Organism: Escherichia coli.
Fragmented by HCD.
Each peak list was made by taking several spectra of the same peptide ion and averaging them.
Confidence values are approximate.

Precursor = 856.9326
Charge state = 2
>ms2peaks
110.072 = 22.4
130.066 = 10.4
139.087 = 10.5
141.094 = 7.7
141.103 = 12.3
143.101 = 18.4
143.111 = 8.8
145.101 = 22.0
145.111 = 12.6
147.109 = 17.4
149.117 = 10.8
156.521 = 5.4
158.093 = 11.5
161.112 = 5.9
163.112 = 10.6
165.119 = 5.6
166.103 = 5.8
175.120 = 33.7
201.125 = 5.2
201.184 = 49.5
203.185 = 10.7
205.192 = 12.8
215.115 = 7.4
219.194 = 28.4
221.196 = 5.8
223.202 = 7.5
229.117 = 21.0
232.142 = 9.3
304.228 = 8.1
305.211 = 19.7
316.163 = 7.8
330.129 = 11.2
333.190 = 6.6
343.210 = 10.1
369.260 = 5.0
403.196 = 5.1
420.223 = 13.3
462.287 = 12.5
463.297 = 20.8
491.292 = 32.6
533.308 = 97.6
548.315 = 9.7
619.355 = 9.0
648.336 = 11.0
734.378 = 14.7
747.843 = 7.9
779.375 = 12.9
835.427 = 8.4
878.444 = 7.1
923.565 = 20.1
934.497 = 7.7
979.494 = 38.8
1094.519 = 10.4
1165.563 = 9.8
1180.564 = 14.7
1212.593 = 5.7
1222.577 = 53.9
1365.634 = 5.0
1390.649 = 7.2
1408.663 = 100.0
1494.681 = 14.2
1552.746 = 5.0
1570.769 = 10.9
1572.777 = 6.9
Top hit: (+304.21)-WGADTVMDLSTGR
Conf.: 99%
Modifications: an iTRAQ 8-plex tag on the N-terminus
Elemental formula: C66[13C]7H117N20[15N]O24S
Share of listed intensity explained: 48%
From protein: Phosphomethylpyrimidine synthase (thiC, P30136)
Location: 262-274
Species: Escherichia coli
Order not shown by the fragments: none
Fragment annotation:
| m/z | ion |
|---|---|
| 158.093 | y1-NH3 |
| 175.120 | y1 |
| 201.125 | internal TV |
| 215.115 | y2-NH3 |
| 229.117 | internal DL |
| 232.142 | y2 |
| 305.211 | cleaved tag |
| 316.163 | y3-NH3 |
| 333.190 | y3 |
| 403.196 | y4-NH3 |
| 420.223 | y4 |
| 463.297 | a1 |
| 491.292 | b1 |
| 533.308 | y5 |
| 548.315 | b2 |
| 619.355 | b3 |
| 648.336 | y6 |
| 734.378 | b4 |
| 779.375 | y7 |
| 835.427 | b5 |
| 878.444 | y8 |
| 934.497 | b6 |
| 979.494 | y9 |
| 1094.519 | y10 |
| 1165.563 | y11 |
| 1180.564 | b8 |
| 1222.577 | y12 |